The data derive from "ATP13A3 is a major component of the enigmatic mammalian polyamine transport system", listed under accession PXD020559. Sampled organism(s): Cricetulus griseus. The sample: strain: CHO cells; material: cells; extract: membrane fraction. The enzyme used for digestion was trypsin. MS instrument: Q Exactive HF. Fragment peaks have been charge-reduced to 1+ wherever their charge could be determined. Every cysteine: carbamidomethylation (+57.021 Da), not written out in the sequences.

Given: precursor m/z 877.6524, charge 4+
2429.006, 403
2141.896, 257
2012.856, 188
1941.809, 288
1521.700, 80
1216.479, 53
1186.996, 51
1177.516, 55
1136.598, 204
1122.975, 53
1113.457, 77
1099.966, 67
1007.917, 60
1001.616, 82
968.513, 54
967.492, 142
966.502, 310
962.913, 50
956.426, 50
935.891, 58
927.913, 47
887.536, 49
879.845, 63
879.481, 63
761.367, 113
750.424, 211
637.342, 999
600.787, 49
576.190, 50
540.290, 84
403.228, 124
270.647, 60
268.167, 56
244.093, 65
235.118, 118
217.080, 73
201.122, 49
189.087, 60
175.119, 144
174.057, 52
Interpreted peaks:
y1 175.119
y8 966.502
y9²⁺ 540.290
b22 2429.006
Proposed peptide: CGTMLCPDFLGRSSSDTSTPEELKGYDTNLR
Reliability: 60%